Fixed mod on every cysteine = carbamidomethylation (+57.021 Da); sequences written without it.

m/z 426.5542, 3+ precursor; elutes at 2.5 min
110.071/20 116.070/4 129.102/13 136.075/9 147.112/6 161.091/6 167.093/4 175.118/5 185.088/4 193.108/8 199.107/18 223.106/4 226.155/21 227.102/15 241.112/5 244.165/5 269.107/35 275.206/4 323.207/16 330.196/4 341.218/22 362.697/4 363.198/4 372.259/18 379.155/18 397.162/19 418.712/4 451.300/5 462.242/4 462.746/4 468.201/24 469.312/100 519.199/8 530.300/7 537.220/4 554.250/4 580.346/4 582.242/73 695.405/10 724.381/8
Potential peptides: none found

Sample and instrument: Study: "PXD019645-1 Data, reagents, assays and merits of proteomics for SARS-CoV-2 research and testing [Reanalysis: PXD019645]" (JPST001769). Cleavage enzyme: trypsin. Spectra were acquired on Orbitrap Fusion Lumos.